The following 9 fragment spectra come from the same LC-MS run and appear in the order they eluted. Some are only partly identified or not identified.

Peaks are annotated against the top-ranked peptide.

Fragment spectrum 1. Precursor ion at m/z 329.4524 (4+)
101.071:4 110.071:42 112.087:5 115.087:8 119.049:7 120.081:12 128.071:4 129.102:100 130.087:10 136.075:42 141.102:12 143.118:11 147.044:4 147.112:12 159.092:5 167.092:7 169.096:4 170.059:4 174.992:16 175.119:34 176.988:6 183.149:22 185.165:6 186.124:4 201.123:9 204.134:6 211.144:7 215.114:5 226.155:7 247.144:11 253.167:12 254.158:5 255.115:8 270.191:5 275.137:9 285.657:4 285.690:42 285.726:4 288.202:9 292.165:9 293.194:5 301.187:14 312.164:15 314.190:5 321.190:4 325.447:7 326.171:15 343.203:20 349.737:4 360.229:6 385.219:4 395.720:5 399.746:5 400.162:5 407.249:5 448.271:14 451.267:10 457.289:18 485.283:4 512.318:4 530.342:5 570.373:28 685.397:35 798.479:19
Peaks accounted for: nothing assigned
Best hit: unassigned
Measured neutral mass: 1313.780 Da

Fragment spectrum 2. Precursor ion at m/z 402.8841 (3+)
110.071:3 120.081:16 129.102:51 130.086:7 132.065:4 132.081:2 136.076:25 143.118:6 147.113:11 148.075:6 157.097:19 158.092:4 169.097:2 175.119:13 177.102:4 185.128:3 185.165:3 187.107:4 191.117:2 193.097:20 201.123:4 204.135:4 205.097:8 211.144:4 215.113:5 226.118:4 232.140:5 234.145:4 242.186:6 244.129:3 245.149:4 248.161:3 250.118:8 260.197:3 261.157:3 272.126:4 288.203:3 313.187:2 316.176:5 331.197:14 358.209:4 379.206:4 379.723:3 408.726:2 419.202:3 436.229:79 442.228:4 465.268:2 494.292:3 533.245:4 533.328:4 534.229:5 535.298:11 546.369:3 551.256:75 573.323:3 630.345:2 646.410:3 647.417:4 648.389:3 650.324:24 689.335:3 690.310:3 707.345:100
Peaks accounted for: 129.102 y1-H2O; 130.086 y1-NH3; 136.076 immonium Y; 147.113 y1; 157.097 y3-H2O²⁺; 234.145 y2; 250.118 a2; 313.187 y3-H2O; 331.197 y3; 408.726 y7²⁺; 442.228 y4-H2O; 465.268 y8²⁺; 573.323 y5
Best hit: (cam)-GYLDKLEPSK
Certainty: 0.75
Competing matches: none
Measured neutral mass: 1205.630 Da

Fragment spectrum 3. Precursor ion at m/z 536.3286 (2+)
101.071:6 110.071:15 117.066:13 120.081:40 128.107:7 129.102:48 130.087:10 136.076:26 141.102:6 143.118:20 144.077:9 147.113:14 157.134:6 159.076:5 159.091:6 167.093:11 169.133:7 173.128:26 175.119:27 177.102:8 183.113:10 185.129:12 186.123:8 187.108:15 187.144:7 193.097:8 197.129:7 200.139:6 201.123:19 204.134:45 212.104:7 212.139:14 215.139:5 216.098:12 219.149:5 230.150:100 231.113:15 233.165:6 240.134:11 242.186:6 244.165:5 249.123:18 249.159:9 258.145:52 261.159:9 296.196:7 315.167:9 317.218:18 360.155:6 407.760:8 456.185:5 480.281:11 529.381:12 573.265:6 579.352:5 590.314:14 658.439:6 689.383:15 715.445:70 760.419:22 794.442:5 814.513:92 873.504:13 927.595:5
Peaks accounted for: 117.066 a1; 175.119 y1; 230.150 a2; 240.134 b2-H2O; 258.145 b2; 407.760 y7²⁺; 529.381 y4; 715.445 y6; 814.513 y7; 927.595 y8
Best hit: (cam)-SLVGEIIKR
Certainty: 0.75
Competing matches: none
Measured neutral mass: 1070.643 Da

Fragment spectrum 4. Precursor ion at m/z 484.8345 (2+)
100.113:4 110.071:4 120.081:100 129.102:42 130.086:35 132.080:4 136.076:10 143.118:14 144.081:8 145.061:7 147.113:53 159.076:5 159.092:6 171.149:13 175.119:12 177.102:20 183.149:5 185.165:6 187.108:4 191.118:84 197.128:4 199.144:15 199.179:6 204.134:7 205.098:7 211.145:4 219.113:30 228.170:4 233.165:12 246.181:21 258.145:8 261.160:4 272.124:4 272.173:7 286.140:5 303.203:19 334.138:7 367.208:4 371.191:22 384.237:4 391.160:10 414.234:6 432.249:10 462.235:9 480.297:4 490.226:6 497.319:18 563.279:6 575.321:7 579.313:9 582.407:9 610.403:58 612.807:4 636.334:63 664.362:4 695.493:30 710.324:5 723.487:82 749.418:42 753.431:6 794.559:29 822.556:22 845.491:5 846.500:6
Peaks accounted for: 129.102 y1-H2O; 130.086 y1-NH3; 147.113 y1; 228.170 y2-H2O; 246.181 y2; 367.208 b3-NH3; 384.237 b3; 480.297 b4-NH3; 497.319 b4; 582.407 a5; 610.403 b5; 695.493 a6; 723.487 b6; 794.559 a7; 822.556 b7
Best hit: (cam)-GLRILLVK
Certainty: 0.65
Competing matches: none
Measured neutral mass: 967.654 Da

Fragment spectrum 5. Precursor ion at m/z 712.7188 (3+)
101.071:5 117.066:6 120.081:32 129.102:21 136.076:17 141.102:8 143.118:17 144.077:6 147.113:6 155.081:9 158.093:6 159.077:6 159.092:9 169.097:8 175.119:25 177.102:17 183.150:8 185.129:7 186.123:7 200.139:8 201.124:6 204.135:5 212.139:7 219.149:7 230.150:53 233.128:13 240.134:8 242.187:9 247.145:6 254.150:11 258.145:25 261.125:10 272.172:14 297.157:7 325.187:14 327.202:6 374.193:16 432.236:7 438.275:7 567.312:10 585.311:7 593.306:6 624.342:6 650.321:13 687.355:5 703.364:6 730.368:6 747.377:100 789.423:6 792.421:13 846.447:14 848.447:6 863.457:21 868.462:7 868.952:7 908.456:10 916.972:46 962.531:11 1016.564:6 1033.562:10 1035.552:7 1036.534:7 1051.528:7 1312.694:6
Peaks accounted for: 117.066 a1; 136.076 immonium Y; 141.102 int. PA-CO; 155.081 int. PG; 158.093 y1-NH3; 169.097 int. PA; 175.119 y1; 185.129 int. AI; 230.150 a2; 240.134 b2-H2O; 254.150 int. PGV; 258.145 b2; 297.157 y5²⁺; 325.187 int. PGVA; 327.202 a3; 374.193 y7²⁺; 438.275 int. PGVAI; 567.312 int. PGVAIE; 593.306 y5; 650.321 y6; 747.377 y7; 846.447 y8; 863.457 b9-H2O; 1016.564 y10; 1312.694 y14
Best hit: (cam)-SLPGVAIEGPAAVAVPGPAYSR
Certainty: 0.35
Competing matches: none
Measured neutral mass: 2135.135 Da

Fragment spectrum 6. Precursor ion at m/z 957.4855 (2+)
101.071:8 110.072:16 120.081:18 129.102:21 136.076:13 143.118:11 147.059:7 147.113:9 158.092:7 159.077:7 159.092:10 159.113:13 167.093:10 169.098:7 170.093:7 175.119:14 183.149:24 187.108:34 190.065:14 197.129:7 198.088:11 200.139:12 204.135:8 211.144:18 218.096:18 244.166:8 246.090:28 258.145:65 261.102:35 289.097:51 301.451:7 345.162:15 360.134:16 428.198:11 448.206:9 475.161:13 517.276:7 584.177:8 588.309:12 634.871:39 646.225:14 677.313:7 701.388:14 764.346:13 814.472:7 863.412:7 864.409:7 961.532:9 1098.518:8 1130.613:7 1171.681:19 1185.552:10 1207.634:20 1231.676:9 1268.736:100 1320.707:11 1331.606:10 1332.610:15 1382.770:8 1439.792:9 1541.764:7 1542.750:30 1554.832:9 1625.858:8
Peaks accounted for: 120.081 immonium F; 158.092 y1-NH3; 175.119 y1; 183.149 int. PL-CO; 190.065 a1; 211.144 int. PL; 261.102 a2; 289.097 b2; 360.134 b3; 475.161 b4; 517.276 y4; 588.309 y5; 634.871 y11²⁺; 646.225 b6; 701.388 y6; 814.472 y7; 961.532 y8; 1171.681 y10; 1268.736 y11; 1382.770 y12; 1439.792 y13; 1554.832 y14; 1625.858 y15
Best hit: (cam)-C(cam)AADGNPPLFLLAENVR
Certainty: 0.40
Competing matches: none
Measured neutral mass: 1912.956 Da

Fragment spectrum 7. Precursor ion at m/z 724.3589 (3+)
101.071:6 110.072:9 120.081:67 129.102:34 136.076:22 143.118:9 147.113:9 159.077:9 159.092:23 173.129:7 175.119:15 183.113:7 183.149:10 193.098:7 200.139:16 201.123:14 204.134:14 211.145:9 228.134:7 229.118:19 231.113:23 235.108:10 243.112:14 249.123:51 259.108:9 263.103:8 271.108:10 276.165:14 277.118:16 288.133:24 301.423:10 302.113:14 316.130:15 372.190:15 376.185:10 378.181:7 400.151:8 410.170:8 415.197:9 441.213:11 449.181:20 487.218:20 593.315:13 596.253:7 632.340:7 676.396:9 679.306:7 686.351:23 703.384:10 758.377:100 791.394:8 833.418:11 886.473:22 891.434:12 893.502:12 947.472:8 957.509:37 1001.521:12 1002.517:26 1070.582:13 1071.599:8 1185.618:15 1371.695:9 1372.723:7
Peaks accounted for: 101.071 immonium Q; 120.081 immonium F; 159.092 immonium W; 175.119 y1; 200.139 int. AK; 201.123 int. LD-CO; 229.118 int. LD; 235.108 int. DF-CO; 249.123 a2; 259.108 b2-H2O; 263.103 int. DF; 276.165 y2; 277.118 b2; 302.113 int. WD; 372.190 b3-H2O; 376.185 int. FLD; 410.170 int. DFF; 415.197 int. WDI; 449.181 int. FWD; 487.218 b4-H2O; 593.315 y10²⁺; 686.351 y11²⁺; 758.377 y6; 833.418 y13²⁺; 886.473 y7; 947.472 y15²⁺; 957.509 y8; 1070.582 y9; 1185.618 y10; 1371.695 y11
Best hit: EFLDFFWDIAKPQQETR as its M+1 isotope
Certainty: 0.99
Competing matches: none
Modifications: none
Source protein: MYB binding protein 1a (MYBBP1A, A0A9L0STM6)
Measured neutral mass: 2170.055 Da (M+1 peak)

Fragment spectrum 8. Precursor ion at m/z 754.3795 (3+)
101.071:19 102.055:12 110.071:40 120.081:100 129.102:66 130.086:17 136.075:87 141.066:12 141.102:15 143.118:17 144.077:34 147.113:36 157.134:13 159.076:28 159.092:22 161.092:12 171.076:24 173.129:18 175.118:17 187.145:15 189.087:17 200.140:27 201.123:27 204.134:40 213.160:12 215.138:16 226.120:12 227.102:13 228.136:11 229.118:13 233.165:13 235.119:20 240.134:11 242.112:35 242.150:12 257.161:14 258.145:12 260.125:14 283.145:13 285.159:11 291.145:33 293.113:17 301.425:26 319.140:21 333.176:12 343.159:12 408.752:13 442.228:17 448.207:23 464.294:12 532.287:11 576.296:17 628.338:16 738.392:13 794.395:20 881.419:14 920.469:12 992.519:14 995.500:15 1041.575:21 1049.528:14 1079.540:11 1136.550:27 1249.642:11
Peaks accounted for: nothing assigned
Best hit: no reliable match
Measured neutral mass: 2260.117 Da

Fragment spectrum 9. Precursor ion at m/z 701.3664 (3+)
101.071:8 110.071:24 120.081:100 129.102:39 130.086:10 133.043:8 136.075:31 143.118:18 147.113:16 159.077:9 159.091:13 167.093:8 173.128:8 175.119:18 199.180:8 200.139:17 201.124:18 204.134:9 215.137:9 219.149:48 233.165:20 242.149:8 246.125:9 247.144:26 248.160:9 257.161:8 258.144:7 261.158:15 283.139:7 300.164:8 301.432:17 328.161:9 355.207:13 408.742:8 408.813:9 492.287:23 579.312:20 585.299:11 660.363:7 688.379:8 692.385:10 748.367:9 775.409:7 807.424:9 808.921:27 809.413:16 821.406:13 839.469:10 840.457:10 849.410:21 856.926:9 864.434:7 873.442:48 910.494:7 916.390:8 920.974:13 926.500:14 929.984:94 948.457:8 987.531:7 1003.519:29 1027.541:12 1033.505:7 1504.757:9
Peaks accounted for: 120.081 immonium F; 129.102 y1-H2O; 130.086 y1-NH3; 133.043 immonium C(cam); 147.113 y1; 233.165 a2; 242.149 int. AGL; 248.160 y2; 261.158 b2; 492.287 y4; 579.312 y5; 688.379 b7; 692.385 y6; 839.469 y7; 920.974 y17²⁺; 926.500 y8; 1027.541 y9; 1504.757 b14-H2O
Best hit: LFADAGLIC(cam)ITSFISPFTK as its M+1 isotope
Certainty: 0.90
Competing matches: none
Modifications: carbamidomethylation on C9
Source protein: 3'-phosphoadenosine 5'-phosphosulfate synthase 2 (PAPSS2, A0A3Q2HJZ9)
Measured neutral mass: 2101.077 Da (M+1 peak)

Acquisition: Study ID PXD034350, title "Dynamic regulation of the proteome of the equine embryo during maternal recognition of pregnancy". Sampled organism(s): Equus caballus. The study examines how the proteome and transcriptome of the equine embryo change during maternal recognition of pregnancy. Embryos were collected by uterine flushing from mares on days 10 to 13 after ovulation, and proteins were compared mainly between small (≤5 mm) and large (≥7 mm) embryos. Embryo samples concentrated on 10K Amicon filters, short SDS-PAGE, in-gel reduction, alkylation, LysC and trypsin digestion; nano-LC on a 50 cm C18 EasySpray column coupled to a Q Exactive HF-X, data-dependent acquisition, MaxQuant analysis. Recorded for this sample: material: embryo (conceptus). Digestion: trypsin. Fragmentation was done with HCD.